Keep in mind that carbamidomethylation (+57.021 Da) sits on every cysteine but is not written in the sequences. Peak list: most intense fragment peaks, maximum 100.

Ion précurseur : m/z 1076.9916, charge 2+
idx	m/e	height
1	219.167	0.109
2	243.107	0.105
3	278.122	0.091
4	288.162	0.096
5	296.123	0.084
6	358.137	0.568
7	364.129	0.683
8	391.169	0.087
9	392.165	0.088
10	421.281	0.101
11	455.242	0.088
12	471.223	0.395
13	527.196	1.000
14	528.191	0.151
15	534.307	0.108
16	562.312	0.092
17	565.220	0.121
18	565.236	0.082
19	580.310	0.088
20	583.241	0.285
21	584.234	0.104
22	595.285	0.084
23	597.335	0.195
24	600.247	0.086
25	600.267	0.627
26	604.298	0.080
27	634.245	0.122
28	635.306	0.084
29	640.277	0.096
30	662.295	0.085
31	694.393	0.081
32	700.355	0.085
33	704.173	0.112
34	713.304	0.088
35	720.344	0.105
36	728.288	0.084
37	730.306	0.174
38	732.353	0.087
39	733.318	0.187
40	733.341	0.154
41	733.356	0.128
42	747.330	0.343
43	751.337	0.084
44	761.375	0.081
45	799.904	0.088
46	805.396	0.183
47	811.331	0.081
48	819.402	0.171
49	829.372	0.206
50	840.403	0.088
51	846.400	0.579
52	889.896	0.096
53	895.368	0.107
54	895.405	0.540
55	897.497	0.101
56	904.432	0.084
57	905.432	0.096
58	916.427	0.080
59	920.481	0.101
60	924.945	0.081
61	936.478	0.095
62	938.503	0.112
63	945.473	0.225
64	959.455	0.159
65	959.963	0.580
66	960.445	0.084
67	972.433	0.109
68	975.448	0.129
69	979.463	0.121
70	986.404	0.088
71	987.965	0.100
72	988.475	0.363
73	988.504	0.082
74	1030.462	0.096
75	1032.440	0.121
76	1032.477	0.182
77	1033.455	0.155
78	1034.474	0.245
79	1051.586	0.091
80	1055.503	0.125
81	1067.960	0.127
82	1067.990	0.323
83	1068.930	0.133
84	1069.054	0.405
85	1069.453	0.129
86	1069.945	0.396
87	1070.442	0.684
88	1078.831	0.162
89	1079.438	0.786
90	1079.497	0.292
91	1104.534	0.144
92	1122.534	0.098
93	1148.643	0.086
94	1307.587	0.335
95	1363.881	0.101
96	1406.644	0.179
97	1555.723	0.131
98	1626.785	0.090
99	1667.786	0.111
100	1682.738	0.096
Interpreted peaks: 364.129 is y4; 527.196 is y5; 640.277 is y6; 895.405 is y9; 1032.440 is y10; 1307.587 is y12; 1406.644 is y13; 1682.738 is y15; 243.107 is b2; 358.137 is b3; 471.223 is b4; 600.267 is b5; 747.330 is b6; 846.400 is b7; 1626.785 is b14; 959.455 is b17++; 987.965 is b18++; 889.896 is y16-NH3++; 583.241 is b5-NH3; 730.306 is b6-NH3; 829.372 is b7-NH3; 720.344 is b12-NH3++; 805.396 is b14-NH3++; 979.463 is b18-NH3++; 1067.990 is precursor-H2O++
Possible identities:
#1 NQDLEFVQFHPTGIYGAGC	near certain
Chemical formula: C96H137N25O30S
Calculated mass: 2151.9684 Da
Precursor error: +0.1 ppm
Share of listed intensity explained: 41%
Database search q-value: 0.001
Residues the ladder does not order: N1-Q2, Q8-F9, P11-G13, G16-A17

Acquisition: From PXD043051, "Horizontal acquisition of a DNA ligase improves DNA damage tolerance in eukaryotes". The biological material was derived from Adineta vaga. Conditions of this sample: material: whole animal soluble protein extract. The protease here was trypsin. Acquisition instrument: timsTOF Pro.